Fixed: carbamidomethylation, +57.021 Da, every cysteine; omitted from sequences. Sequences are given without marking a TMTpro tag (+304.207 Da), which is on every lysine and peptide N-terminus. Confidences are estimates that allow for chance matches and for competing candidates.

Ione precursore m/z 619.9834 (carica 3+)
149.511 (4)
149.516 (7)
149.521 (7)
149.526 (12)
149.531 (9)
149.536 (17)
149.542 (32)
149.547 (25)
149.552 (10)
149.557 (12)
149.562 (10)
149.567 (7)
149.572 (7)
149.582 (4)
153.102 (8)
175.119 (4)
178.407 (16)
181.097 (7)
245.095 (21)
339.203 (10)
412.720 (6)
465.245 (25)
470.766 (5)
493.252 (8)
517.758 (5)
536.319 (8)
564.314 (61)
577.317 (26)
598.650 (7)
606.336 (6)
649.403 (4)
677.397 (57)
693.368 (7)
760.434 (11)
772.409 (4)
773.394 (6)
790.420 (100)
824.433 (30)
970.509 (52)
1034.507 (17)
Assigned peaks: y1 +R 175.119; y4 +GFN 493.252; y5 +L 606.336; y6 +S 693.368; y7 +P 790.420; y9 +PM[Oxidation] 1034.507; y9++ 517.758; b1 +C 465.245; b2 +V 564.314; b3 +L 677.397; b4 +M[Oxidation] 824.433; y7-H2O 772.409; y7-NH3 773.394; y9-CH4SO 970.509; b4-CH4SO 760.434; a2 536.319; a3 649.403; parent-CH4SO+++ 598.650; internal M[Oxidation]P 245.095
Call: CVLM[Oxidation]PM[Oxidation]PSLGFNR
Confidence in the match: confident
PTMs: oxidation on M4 and oxidation on M6
Elemental formula: C74[13C]7H133N19[15N]2O22S3
Calculated mass: 1856.9272 Da
Error: +0.6 ppm
Bond coverage: 9 of 12
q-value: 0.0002
From protein: Protein YIPF4 (YIPF4, Q9BSR8)
Protein's organism: Homo sapiens
Precursor neutral mass: 1856.928 Da
Stretches of unproven order: P5-M6, G10-N12

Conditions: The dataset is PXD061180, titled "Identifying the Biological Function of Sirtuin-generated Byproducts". In terms of species, the sample is from Homo sapiens. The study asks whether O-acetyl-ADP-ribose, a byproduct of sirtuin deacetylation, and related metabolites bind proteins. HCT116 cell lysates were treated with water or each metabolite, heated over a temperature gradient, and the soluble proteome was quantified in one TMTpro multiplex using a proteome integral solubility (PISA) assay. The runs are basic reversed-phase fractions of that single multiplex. Recorded for this sample: strain: HCT116; material: cell lysate; extract: soluble fraction after 48-58 °C heat gradient; multiplexed treatments: water control, O-acetyl-ADP-ribose, ADP-ribose, nicotinamide, NAD, AMP (1 mM each). Proteolytic enzyme: trypsin. Peptides were fragmented with HCD and the spectra were recorded on Orbitrap Fusion Lumos.